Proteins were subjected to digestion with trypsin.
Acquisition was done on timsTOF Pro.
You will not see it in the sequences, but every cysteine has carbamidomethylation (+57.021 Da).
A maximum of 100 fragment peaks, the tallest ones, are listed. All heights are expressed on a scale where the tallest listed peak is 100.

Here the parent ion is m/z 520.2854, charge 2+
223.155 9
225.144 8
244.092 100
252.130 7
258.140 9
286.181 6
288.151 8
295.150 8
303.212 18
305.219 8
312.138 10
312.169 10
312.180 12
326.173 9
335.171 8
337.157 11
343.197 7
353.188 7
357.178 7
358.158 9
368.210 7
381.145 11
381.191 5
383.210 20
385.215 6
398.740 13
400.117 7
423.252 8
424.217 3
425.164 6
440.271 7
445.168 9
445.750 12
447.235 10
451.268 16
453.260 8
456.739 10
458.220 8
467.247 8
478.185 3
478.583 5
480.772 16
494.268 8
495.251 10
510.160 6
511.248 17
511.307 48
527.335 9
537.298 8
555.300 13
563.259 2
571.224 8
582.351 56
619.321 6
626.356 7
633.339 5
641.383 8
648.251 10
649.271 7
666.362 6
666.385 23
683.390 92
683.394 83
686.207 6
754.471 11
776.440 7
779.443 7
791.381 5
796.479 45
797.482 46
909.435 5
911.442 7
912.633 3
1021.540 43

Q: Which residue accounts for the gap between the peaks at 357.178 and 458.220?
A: With a residue mass of 101.048, threonine (T) matches the gap of 101.042.

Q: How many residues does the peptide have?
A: Length: 9 residues.

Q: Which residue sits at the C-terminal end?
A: K = lysine.

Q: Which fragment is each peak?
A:
y2	303.212
y3	440.271
y4	511.307
y5	582.351
y6	683.394
y7	796.479
y7++	398.740
b2	244.092
b3	357.178
b4	458.220
b8++	447.235
y3-NH3	423.252
y6-NH3	666.362
y7-NH3	779.443
b5-H2O	511.248
internal QIT	343.197
y7 13C	797.482

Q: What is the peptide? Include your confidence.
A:
- DQITAAHRK (0.99)

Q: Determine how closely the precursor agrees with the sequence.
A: Calculated m/z 520.2858 implies an error of -0.8 ppm.

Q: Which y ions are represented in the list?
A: y2, y3, y4, y5, y6 and y7.

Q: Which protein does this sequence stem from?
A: DUF3606 domain-containing protein (CCNA_00428, A0A0H3C5V9), residues 36 to 44.